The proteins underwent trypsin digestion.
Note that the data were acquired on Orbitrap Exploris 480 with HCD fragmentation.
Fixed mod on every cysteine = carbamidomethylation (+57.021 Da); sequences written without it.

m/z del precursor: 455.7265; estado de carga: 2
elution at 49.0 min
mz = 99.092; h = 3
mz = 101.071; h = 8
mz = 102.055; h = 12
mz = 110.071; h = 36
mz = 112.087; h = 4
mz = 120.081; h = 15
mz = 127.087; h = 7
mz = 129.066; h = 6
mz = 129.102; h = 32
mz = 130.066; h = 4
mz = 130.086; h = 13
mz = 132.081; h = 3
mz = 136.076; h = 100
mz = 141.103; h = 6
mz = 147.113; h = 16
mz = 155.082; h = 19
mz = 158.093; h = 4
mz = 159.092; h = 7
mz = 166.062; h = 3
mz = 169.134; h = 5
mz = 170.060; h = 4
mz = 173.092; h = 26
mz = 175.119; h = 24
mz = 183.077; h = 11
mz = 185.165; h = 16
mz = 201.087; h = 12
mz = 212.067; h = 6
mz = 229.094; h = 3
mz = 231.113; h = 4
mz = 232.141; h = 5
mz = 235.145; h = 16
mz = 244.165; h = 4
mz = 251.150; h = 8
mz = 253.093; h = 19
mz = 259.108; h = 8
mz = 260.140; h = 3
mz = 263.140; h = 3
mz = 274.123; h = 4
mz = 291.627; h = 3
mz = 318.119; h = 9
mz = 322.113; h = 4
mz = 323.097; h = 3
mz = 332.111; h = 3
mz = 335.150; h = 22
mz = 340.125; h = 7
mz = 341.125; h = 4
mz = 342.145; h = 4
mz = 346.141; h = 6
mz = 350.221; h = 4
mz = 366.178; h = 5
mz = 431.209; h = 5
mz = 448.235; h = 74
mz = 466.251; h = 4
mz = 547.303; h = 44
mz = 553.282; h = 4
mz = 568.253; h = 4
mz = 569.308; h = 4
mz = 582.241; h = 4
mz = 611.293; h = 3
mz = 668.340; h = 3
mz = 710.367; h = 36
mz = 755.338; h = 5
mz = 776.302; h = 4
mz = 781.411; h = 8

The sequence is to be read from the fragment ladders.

A neutral mass of 909.438 Da follows from the precursor at m/z 455.7265 with charge 2+.

y ladder, starting at 19.018 for water plus a proton, read from the C-terminus:
y1 175.119: +156.101 = R
y2 335.150: +160.031 = C(+57.02)
y3 448.235: +113.085 = L/I
y4 547.303: +99.068 = V
y5 710.367: +163.064 = Y
y6 781.411: +71.044 = A
Mass difference, last y ion to MH+: 129.03 = E

The spectrum matches EAYVLCR, whose calculated mass is 909.438 Da. Note that the steps do not separate L from I.

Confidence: 99%
Peaks accounted for: 136.076 -> immonium Y, 448.235 -> y3, 547.303 -> y4, 710.367 -> y5, 173.092 -> a2, 175.119 -> y1, 335.150 -> y2, 235.145 -> internal YV-CO, 102.055 -> a1, 201.087 -> b2, 183.077 -> b2-H2O, 781.411 -> y6, 346.141 -> b3-H2O, 431.209 -> y3-NH3, 274.123 -> internal LC, 112.087 -> immonium R-NH3, 158.093 -> y1-NH3, 263.140 -> internal YV